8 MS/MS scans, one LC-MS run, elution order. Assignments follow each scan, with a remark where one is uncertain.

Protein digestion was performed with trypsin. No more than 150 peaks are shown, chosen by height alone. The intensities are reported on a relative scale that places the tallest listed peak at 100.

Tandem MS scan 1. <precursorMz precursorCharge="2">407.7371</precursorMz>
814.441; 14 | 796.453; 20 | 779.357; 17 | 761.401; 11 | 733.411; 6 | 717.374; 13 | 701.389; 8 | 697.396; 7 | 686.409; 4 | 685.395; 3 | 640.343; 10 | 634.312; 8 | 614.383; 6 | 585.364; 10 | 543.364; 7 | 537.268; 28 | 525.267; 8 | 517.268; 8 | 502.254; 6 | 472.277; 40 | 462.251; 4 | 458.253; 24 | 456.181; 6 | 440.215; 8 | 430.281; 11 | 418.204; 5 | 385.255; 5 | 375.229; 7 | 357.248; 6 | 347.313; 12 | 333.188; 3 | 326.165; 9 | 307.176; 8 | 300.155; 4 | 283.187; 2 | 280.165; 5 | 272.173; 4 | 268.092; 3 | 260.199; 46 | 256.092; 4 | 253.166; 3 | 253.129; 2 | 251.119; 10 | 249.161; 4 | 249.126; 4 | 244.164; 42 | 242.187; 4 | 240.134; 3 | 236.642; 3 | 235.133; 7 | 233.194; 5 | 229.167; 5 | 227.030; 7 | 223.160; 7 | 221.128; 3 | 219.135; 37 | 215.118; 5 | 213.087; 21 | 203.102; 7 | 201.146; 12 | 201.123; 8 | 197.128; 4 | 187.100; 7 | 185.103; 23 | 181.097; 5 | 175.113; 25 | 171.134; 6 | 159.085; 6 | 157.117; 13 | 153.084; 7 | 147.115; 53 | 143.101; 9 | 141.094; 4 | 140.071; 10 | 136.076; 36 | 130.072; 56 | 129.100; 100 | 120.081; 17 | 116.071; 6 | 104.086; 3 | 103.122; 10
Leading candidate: QTLPDIK (95%)
Elemental formula: C36H63N9O12
Peak labels:
mz,ion
147.115,y1
260.199,y2
375.229,y3
472.277,y4
236.642,y4²⁺
585.364,y5
686.409,y6
242.187,y2-H2O
213.087,b2-NH3
326.165,b3-NH3
537.268,b5-H2O

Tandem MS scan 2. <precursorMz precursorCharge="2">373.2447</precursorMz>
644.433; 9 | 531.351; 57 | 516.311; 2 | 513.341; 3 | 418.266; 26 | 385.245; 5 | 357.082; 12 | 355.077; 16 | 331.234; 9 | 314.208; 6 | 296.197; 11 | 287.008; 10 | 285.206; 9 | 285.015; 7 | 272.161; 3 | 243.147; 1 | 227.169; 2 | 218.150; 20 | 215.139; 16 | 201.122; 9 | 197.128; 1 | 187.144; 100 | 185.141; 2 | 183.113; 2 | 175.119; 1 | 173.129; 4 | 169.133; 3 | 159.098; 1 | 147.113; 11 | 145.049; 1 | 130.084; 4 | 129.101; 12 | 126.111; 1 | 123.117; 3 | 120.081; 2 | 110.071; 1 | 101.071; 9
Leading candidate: TLISLAK (95%)
Elemental formula: C34H64N8O10
Peak labels:
mz,ion
147.113,y1
218.150,y2
331.234,y3
418.266,y4
531.351,y5
644.433,y6
215.139,b2
129.101,y1-H2O
130.084,y1-NH3
201.122,y2-NH3
314.208,y3-NH3
513.341,y5-H2O
197.128,b2-H2O
187.144,a2
272.161,internal SLA
385.245,internal ISLA

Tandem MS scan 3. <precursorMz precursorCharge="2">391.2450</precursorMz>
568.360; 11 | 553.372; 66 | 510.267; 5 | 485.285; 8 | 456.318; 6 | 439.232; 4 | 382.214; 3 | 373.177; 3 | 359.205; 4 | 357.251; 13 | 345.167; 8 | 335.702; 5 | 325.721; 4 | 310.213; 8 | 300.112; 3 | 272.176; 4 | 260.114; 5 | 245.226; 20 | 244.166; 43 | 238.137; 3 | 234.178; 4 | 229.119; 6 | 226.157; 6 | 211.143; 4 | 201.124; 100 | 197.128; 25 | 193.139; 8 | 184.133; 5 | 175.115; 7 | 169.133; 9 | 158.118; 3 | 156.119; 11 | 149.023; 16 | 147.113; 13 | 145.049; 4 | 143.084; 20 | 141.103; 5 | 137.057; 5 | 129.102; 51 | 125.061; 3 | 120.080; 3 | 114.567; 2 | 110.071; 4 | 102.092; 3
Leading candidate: DIPVLPK (90%)
Elemental formula: C37H64N8O10
Peak labels:
mz,ion
147.113,y1
244.166,y2
357.251,y3
456.318,y4
553.372,y5
229.119,b2
129.102,y1-H2O
226.157,y2-H2O
201.124,a2
169.133,internal PV-CO
197.128,internal PV
211.143,internal IP
310.213,internal IPV

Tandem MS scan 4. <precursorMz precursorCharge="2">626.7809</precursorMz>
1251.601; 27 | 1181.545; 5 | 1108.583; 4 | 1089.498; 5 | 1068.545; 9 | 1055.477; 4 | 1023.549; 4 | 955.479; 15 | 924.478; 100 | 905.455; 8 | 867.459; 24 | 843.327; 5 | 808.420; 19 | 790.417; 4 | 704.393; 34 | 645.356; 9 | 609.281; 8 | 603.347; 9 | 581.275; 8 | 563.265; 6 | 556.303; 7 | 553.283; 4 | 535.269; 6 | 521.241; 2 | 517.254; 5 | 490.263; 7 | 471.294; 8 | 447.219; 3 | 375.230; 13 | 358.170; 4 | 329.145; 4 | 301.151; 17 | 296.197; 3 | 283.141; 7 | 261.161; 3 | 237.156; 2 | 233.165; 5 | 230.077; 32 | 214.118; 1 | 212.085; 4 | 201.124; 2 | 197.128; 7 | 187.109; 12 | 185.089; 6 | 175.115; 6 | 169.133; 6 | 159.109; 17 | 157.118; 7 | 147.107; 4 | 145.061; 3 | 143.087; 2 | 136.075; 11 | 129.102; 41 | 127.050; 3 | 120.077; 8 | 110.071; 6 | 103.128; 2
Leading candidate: unidentified

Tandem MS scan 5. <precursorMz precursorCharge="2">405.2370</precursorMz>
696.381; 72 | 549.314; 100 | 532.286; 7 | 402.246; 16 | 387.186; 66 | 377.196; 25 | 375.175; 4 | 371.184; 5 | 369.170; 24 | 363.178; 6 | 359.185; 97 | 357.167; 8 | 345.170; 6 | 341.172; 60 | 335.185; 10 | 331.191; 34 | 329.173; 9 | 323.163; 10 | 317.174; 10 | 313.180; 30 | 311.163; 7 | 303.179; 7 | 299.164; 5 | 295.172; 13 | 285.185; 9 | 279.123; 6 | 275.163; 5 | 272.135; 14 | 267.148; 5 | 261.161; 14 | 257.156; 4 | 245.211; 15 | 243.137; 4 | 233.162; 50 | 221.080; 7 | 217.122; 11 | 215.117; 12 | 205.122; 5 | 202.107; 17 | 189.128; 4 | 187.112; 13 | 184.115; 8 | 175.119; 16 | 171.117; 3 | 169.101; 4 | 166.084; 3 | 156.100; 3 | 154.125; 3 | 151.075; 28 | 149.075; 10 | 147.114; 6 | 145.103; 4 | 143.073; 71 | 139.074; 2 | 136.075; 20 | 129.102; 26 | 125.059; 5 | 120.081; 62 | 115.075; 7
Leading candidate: LFFVGAR (75%); else another sequence or form (25%)
Peak labels:
mz,ion
175.119,y1
303.179,y3
402.246,y4
549.314,y5
275.163,y5²⁺
696.381,y6
261.161,b2
532.286,y5-NH3
233.162,a2
120.081,imm. F

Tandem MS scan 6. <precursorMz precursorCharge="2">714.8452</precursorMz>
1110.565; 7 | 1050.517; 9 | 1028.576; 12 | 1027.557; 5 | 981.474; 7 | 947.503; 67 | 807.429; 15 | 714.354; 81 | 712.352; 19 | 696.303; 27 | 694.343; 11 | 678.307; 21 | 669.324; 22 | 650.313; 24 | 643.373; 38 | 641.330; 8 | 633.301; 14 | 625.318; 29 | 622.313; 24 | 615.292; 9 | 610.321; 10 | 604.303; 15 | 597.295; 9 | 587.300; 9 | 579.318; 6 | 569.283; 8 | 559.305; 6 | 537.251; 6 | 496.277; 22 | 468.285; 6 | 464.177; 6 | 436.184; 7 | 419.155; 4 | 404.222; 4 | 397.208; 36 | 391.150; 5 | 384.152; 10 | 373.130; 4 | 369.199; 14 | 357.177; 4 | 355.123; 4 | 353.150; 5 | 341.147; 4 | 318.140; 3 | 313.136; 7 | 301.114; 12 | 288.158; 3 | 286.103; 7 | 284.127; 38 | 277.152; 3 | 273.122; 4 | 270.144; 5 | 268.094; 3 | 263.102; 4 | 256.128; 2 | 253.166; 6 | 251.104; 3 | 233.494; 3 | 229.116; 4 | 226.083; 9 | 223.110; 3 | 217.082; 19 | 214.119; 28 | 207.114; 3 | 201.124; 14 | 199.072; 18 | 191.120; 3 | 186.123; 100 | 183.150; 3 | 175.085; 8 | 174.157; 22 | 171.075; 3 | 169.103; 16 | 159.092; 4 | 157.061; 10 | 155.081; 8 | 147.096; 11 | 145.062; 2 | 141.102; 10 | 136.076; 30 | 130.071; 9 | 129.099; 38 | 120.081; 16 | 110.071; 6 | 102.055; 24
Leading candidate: unidentified

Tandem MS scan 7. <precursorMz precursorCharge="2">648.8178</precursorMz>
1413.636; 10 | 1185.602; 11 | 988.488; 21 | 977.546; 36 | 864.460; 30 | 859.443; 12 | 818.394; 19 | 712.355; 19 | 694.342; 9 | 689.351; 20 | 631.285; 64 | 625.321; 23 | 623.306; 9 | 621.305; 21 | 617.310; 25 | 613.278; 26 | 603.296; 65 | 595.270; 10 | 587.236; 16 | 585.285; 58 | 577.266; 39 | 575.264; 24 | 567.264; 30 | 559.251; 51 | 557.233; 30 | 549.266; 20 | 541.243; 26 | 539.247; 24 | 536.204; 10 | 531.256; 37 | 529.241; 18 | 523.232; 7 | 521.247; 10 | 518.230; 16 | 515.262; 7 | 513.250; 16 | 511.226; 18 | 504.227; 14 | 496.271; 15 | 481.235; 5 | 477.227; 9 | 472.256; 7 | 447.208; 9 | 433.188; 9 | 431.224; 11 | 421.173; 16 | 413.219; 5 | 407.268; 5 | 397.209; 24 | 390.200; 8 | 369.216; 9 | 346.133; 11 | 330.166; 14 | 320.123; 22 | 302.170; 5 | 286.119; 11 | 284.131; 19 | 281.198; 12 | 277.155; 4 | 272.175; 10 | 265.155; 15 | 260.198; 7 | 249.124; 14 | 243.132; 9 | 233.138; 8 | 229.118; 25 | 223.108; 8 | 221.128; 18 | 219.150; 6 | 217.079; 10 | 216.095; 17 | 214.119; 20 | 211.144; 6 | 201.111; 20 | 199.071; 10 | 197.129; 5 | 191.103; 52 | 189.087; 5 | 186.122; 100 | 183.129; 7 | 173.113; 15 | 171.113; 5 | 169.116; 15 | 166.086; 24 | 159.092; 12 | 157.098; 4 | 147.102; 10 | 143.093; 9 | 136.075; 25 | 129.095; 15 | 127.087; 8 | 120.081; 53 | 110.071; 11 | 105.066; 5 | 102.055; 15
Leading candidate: not identified

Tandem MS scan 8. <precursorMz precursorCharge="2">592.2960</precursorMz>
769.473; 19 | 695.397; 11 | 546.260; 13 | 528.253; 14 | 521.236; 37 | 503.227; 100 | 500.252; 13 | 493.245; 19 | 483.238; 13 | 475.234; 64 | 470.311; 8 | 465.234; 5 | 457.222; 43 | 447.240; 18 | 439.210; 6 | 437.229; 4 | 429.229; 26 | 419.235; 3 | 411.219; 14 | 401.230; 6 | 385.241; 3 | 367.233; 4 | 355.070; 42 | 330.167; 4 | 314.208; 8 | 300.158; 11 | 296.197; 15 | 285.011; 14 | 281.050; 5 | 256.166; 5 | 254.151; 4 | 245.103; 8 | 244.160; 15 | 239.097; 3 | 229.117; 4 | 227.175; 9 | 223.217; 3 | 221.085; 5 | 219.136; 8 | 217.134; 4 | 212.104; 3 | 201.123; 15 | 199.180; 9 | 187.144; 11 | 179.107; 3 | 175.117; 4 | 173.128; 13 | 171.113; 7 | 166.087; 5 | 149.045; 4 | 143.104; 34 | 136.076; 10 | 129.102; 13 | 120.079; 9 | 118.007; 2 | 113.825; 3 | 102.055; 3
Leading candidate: none found